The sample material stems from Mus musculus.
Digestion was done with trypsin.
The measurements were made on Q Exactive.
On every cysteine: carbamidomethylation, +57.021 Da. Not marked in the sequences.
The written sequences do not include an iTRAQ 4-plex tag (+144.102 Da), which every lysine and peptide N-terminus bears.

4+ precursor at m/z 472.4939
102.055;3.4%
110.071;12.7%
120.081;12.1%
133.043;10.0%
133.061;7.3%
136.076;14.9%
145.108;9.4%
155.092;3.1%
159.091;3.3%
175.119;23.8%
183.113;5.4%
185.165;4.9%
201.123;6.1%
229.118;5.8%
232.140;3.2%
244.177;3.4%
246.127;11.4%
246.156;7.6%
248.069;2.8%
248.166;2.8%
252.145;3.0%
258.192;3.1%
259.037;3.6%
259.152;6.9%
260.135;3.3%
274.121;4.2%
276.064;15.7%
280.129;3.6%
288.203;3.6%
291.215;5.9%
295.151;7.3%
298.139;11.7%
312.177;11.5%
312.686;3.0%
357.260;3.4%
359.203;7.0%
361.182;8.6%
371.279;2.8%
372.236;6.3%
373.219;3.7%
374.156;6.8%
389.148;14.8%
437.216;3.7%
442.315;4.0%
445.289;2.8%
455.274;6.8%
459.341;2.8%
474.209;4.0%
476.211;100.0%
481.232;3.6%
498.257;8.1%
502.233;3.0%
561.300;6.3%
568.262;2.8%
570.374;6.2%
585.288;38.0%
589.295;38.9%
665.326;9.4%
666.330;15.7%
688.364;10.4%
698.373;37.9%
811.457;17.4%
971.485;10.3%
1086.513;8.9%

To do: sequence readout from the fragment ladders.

Taking the precursor at m/z 472.4939 with its charge of 4+, we get a neutral mass of 1885.946 Da.

y ladder as read from the C-terminus, with water plus a proton (19.018) as the base:
y1 175.119: +156.101 = R
y2 312.177: +137.058 = H
y3 498.257: +186.080 = W
y4 585.288: +87.031 = S
y5 698.373: +113.085 = L/I
y6 811.457: +113.084 = L/I
y7 971.485: +160.028 = C(+57.02)
y8 1086.513: +115.028 = D
Final y -> MH+: 800.44 = a gap (residues unknown)

From a start of one proton (1.007), the b ions read from the N-terminal end:
b1 232.140: +231.133 = S with the terminal +144.10
b2 361.182: +129.042 = E
b3 476.211: +115.029 = D
b4 589.295: +113.084 = L/I
b5 688.364: +99.069 = V

Across the two ladders, b 688.364 to the complement of y 1086.513: 113.08 = L/I

Matched to SEDLVLDCLLSWHR, 1885.948 Da calc. The steps do not tell L from I, so the letters chosen there are not shown by the ladders.

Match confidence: 0.99
Fragment ions:
mz,ion
476.211,b3
589.295,b4
585.288,y4
698.373,y5
175.119,y1
811.457,y6
276.064,internal DC
389.148,internal LDC
110.071,imm(H)
312.177,y2
246.127,internal CL-CO
688.364,b5
971.485,y7
133.043,imm(C(cam))
145.108,tag ion
1086.513,y8
361.182,b2
498.257,y3
295.151,y2-NH3
561.300,a4
201.123,internal LS
229.118,internal DL
183.113,internal LS-H2O
274.121,internal CL
481.232,y3-NH3
102.055,imm(E)
159.091,imm(W)
232.140,b1
502.233,internal LDCL
568.262,y4-NH3
248.069,internal DC-CO